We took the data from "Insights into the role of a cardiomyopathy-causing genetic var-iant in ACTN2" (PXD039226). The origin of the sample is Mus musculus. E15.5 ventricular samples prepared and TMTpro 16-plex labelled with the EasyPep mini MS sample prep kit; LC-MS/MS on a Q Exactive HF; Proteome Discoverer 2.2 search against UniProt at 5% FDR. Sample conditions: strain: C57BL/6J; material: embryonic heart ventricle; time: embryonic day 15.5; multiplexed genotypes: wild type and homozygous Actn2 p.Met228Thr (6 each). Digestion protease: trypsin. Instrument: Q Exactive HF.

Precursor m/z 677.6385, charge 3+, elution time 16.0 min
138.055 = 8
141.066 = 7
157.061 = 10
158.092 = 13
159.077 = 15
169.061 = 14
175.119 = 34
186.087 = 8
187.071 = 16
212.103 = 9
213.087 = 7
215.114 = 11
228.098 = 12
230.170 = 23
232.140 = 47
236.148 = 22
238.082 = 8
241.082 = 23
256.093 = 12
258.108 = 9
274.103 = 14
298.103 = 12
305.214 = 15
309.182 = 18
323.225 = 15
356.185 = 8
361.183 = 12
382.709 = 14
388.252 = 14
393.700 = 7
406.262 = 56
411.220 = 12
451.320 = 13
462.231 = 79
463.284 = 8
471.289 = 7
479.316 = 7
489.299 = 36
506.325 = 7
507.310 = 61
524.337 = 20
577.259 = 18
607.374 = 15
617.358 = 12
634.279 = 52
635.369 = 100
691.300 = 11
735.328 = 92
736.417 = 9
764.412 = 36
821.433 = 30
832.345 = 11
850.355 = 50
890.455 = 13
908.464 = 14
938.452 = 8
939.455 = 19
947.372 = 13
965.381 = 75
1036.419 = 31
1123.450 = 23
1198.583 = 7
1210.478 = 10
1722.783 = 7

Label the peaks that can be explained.
175.12 is y1 +R, 232.14 is y2 +G, 361.18 is y3 +E, 462.23 is y4 +T, 577.26 is y5 +D, 634.28 is y6 +G, 735.33 is y7 +T, 850.36 is y8 +D, 965.38 is y9 +D, 1036.42 is y10 +A, 1123.45 is y11 +S, 1210.48 is y12 +S, 406.26 is b1 +[+304.2071]-T, 507.31 is b2 +T, 635.37 is b3 +Q, 764.41 is b4 +E, 821.43 is b5 +G, 908.46 is b6 +S, 158.09 is y1-NH3, 215.11 is y2-NH3, 832.35 is y8-H2O, 947.37 is y9-H2O, 489.30 is b2-H2O, 617.36 is b3-H2O, 890.46 is b6-H2O, 479.32 is a2, 607.37 is a3, 736.42 is a4, 141.07 is internal-SA-H2O, 159.08 is internal-SA, 169.06 is internal-EG-H2O, 187.07 is internal-EG, 256.09 is internal-EGS-H2O, 258.11 is internal-QE, 274.10 is internal-EGS, 305.21 is whole tag

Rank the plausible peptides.
[+304.2071]-TTQEGSSADDTGDTEGR (very strong, 99%)